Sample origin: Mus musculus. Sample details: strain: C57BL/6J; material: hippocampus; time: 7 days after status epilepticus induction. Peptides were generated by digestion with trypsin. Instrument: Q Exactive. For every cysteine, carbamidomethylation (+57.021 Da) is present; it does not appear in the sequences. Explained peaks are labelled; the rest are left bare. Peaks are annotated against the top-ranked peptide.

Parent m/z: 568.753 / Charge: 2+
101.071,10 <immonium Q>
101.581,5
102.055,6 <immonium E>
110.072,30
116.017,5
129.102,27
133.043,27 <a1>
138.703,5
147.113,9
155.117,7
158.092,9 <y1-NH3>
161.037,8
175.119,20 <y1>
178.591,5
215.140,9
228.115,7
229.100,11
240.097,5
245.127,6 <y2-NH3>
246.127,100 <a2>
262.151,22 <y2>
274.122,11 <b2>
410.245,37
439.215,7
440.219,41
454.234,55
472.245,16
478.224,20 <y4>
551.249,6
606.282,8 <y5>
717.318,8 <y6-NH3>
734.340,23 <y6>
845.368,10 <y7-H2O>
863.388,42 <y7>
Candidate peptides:
1) CLEQQSESR: 99%
PTMs: only the fixed ones
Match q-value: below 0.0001
From protein: SLIT-ROBO Rho GTPase-activating protein 3 (Srgap3, Q812A2)
Observed mass: 1135.491 Da
Order not shown by the fragments: C1-L2, S6-E7